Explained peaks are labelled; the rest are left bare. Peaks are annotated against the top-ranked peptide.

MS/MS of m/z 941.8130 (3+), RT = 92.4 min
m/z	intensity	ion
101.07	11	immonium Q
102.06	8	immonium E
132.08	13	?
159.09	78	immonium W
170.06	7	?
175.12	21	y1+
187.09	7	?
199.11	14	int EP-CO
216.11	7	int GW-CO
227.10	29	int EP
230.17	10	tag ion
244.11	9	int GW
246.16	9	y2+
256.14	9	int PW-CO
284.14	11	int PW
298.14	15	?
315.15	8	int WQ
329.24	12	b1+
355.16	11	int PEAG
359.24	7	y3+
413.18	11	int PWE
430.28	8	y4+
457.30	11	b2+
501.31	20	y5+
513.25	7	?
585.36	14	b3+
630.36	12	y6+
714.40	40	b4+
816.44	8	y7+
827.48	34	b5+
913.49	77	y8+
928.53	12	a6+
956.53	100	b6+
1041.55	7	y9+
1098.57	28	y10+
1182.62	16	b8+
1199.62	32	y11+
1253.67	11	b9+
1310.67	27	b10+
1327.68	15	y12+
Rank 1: [+229.1629]-VQQELEPEAGWQTGQPWEAALAR
Estimated confidence: almost certain
Molecular formula: C123[13C]4H192N33[15N]O39 | Explained intensity: 94% | Bonds covered: 21 of 22 | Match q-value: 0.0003 | Observed mass: 2822.417 Da

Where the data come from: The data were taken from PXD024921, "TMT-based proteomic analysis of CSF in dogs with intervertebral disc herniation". Material from Canis lupus familiaris was analysed. Sample details: material: cerebrospinal fluid; multiplexed groups: intervertebral disc herniation and healthy control, with pooled internal standard. The digesting enzyme was trypsin. Measurements were performed with Q Exactive Plus as the instrument.